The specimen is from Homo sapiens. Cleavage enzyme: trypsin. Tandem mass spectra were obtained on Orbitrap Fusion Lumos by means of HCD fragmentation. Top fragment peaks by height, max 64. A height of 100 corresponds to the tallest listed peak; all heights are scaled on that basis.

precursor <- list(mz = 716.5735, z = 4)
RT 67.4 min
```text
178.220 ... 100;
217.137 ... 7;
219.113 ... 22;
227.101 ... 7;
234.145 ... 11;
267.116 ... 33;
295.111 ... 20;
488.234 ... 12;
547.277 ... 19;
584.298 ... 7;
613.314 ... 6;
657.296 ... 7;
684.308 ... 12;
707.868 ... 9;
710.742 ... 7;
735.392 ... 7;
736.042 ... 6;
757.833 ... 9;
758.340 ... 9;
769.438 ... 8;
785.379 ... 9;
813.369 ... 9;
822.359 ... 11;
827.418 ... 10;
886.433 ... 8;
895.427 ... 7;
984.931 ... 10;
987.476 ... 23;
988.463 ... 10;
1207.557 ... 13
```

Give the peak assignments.
227.101 PE internal; 234.145 y2; 267.116 a2; 295.111 b2; 488.234 b7-NH3^2; 547.277 y5; 684.308 y12^2; 757.833 y13^2; 758.340 y13^2 iso1; 785.379 y7; 822.359 y14^2; 886.433 y8; 895.427 b6; 984.931 y17^2; 987.476 y9; 1207.557 y11

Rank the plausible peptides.
1) YMIMK(gg)NPEVEFC(cam)GYTTTHPSESK (99%)

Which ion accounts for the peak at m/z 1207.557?
The annotation at m/z 1207.557 is y11, which stands for the last 11 residues (GYTTTHPSESK), charge 1+.